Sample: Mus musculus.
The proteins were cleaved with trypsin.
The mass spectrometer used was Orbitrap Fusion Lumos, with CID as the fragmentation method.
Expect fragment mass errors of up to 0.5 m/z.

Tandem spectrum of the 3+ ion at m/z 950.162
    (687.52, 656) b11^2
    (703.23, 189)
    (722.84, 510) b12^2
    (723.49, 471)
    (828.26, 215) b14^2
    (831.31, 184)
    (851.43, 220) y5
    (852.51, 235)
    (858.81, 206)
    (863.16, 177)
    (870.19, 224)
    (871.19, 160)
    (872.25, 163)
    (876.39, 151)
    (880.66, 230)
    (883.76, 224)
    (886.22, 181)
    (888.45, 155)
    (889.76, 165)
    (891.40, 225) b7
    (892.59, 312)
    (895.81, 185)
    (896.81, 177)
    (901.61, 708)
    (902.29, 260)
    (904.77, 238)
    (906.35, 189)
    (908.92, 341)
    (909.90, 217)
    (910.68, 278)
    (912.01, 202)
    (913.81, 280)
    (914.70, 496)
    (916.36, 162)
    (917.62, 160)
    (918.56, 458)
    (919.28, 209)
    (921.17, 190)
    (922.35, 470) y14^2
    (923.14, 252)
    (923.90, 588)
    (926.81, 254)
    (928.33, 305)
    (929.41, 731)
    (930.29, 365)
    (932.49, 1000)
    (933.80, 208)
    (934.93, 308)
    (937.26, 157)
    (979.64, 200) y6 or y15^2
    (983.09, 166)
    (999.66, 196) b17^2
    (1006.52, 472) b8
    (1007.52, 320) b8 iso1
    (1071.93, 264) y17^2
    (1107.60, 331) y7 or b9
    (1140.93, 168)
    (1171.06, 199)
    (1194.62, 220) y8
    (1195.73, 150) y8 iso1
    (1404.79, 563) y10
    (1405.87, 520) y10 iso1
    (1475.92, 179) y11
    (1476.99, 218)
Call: (tmt)-SSTSDALDTHEAPLSQQTFLNK(tmt)
Assignment confidence: high, 90%
Elemental formula: C117[13C]8H200N30[15N]2O43
Calculated monoisotopic mass: 2847.4656 Da
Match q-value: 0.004
Source protein: Tyrosine-protein phosphatase non-receptor type 13 (Ptpn13, G5E8B1)
Protein positions: 214-235
Measured neutral mass: 2847.464 Da
Order not fixed by the main ion series: S1-D5, A6-L7, T9-E11, P13-L14, S15-Q17, T18-K22